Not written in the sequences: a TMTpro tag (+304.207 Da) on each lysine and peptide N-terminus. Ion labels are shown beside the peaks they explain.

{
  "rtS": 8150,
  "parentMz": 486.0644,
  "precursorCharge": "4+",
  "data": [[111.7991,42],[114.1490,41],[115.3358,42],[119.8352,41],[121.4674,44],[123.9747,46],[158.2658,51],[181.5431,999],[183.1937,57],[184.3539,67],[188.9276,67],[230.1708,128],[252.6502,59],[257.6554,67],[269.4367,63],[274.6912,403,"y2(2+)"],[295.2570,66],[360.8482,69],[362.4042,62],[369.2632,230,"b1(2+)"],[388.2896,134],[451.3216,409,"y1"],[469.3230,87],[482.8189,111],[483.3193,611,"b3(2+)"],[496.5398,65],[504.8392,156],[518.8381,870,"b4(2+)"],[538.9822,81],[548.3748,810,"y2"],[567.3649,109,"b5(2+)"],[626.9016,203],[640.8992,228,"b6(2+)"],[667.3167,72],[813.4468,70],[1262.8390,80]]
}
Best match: KVEAPFIPK
How sure: 0.99
Lower-ranked matches: none close
PTMs: only the fixed ones
Molecular formula: C74[13C]21H156N14[15N]6O21
Calculated mass: 1940.2281 Da
Explained intensity: 54%
Bonds covered: 7 of 8
Precursor neutral mass: 1940.228 Da

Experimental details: The sample was obtained from Mus musculus. Recorded for this sample: strain: Ts65Dn x B6C3F1 offspring; material: cerebral cortex synaptic fraction; extract: Triton-insoluble synaptic fraction. The protein sample was treated with trypsin for digestion. Instrument for these spectra: Orbitrap Fusion.